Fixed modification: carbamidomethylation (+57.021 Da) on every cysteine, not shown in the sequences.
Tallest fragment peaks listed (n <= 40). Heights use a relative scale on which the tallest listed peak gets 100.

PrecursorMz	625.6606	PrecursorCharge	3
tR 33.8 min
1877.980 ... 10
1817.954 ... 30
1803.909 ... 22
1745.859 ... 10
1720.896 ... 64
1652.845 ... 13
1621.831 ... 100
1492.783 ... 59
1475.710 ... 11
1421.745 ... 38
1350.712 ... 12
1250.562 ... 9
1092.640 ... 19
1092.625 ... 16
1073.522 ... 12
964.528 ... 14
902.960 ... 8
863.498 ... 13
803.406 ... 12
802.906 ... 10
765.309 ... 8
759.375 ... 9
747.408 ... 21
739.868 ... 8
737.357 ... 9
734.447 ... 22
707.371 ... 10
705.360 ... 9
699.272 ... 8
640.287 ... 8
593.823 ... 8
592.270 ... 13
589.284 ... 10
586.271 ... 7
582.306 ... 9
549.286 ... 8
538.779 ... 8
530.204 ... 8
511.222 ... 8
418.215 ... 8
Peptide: GPVEAAEEKTEFDVILK, 99%
Modified residues: none
Chemical formula: C84H135N19O29
Precursor mass error: -3.9 ppm
Matched intensity: 57%
Cleavages seen: 10 of 16
Protein match: Large ribosomal subunit protein bL12 (rplL, P0A7K4)
Protein's organism: Escherichia coli
Measured neutral mass: 1873.960 Da
Termini: one end was not made by the enzyme
Fragment matches:
734.447 y6
802.906 y14-NH3++
803.406 y14-NH3++ isotope
863.498 y7
964.528 y8
1092.625 y9
1350.712 y11
1421.745 y12
1492.783 y13
1621.831 y14
1720.896 y15
1817.954 y16

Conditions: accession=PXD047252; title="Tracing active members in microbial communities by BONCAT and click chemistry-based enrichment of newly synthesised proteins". Species in the dataset: Saccharomyces cerevisiae and Escherichia coli str. K-12 substr. W3110. Recorded for this sample: extract: newly synthesised protein eluate (amino acid-blocked streptavidin beads). Proteins were subjected to digestion with trypsin. The spectra were recorded on Bruker Daltonics timsTOF series.